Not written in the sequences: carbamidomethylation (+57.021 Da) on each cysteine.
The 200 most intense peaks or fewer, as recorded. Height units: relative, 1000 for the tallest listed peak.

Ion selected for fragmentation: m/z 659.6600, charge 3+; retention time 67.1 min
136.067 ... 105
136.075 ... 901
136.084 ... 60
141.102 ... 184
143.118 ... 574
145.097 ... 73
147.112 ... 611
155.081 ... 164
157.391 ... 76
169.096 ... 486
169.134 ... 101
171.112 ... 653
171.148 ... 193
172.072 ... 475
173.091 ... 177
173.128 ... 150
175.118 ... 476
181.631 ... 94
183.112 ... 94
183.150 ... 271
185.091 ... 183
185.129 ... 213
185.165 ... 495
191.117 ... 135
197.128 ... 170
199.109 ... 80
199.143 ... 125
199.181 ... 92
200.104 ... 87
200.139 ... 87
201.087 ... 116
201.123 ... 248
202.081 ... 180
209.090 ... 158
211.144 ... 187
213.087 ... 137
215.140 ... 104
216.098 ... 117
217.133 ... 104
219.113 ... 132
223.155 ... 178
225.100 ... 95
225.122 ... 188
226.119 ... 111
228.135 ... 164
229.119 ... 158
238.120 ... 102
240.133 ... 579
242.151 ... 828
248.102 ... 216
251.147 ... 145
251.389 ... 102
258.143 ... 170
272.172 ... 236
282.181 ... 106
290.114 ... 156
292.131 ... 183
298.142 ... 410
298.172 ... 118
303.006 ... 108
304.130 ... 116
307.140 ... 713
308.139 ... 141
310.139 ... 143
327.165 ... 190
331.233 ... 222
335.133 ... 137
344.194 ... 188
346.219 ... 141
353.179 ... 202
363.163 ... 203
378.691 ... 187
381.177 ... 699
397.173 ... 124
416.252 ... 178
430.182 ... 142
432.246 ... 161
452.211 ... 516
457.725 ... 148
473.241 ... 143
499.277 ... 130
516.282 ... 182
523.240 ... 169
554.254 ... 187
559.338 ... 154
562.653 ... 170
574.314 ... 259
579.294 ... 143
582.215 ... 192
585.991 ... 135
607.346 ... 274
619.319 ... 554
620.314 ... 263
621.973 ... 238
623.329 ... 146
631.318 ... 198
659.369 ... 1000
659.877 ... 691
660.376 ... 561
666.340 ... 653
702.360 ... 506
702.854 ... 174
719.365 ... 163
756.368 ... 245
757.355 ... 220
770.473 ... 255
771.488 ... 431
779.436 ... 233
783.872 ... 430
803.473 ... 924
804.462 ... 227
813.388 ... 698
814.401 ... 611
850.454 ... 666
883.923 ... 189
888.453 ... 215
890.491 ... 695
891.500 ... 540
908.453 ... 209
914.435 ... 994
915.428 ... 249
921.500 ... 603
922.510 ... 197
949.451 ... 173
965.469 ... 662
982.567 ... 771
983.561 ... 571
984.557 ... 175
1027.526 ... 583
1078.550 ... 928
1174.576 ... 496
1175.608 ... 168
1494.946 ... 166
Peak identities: 175.118 -> y1 | 619.319 -> y6 | 756.368 -> y7 | 378.691 -> y7++ | 813.388 -> y8 | 914.435 -> y9 | 457.725 -> y9++ | 1027.526 -> y10 | 1174.576 -> y11 | 623.329 -> y12++ | 702.360 -> y14++ | 783.872 -> y15++ | 883.923 -> y17++ | 621.973 -> y18+++ | 211.144 -> b2 | 282.181 -> b3 | 631.318 -> b6 | 344.194 -> y3-NH3 | 579.294 -> y11-NH3++ | 183.150 -> a2 | 136.075 -> immonium Y
Interpretation: LPAEYGTAFITGHSNGSVR [strong]
Mods: none
Molecular formula: C87H133N25O28
Calculated monoisotopic mass: 1975.9752 Da
Explained intensity: 20%
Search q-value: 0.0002
Protein: Lethal(2) giant larvae protein homolog SRO7 (SRO7, Q12038)
Organism: Saccharomyces cerevisiae
Observed mass: 1975.958 Da
Stretches of unproven order: S14-V18

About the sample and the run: Sample from Saccharomyces cerevisiae. Experimental condition: strain: S288c (ATCC 204508); material: tryptic digest of whole cells with spiked-in protein digests; spike-in mixture: sample 1. Proteins were digested with trypsin. Tandem mass spectra were obtained on Q Exactive by means of HCD fragmentation.